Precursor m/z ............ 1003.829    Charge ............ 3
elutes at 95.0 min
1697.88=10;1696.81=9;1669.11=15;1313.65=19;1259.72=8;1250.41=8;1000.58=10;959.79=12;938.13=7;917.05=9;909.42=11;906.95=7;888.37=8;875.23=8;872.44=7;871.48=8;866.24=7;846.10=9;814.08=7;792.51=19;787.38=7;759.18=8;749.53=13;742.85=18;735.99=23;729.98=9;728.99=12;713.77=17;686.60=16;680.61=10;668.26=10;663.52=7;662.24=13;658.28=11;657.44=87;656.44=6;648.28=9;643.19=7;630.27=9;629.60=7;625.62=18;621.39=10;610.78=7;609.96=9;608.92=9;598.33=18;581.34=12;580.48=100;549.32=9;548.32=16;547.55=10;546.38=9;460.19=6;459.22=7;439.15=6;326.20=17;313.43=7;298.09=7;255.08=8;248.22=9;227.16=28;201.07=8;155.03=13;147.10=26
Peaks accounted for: 147.10 [y(1)] | 248.22 [y(2)] | 255.08 [y(4)²⁺] | 662.24 [y(6)] | 749.53 [y(7)] | 580.48 [y(11)²⁺] | 608.92 [y(12)²⁺] | 1313.65 [y(13)] | 657.44 [y(13)²⁺] | 713.77 [y(14)²⁺] | 643.19 [b(5)] | 871.48 [b(7)] | 1000.58 [b(8)] | 630.27 [b(10)²⁺] | 742.85 [b(12)²⁺] | 792.51 [b(13)²⁺] | 1696.81 [b(14)] | 548.32 [y(5)-NH3] | 648.28 [y(13)-H2O²⁺] | 888.37 [b(15)-H2O²⁺] | 917.05 [b(16)-H2O²⁺] | 1697.88 [b(14) 13C]
Suggested sequence: IPRFEEVEEEPEVIPGPPSESPGM(+15.99)LTK
Probability correct: 98%
Calculated mass: 3008.4689 Da
Bonds covered: 14 of 26
Source protein: U4/U6 small nuclear ribonucleoprotein Prp3 (Prpf3, Q922U1)
Position in protein: 113-139
Protein's organism: Mus musculus
Stretches of unproven order: I1-E5, E6-V7, P11-E12, P17-E20, P22-G23, M24-L25

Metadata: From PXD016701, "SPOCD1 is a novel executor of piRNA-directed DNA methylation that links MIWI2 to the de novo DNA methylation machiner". Source organism: Mus musculus. The sample: material: foetal testis; time: embryonic day 16.5; genotype: wild type; treatment: benzonase; extract: anti-HA immunoprecipitation. Digestion: trypsin. Fragmentation: HCD; instrument: Orbitrap Fusion Lumos. Fragment tolerance: 0.5 m/z.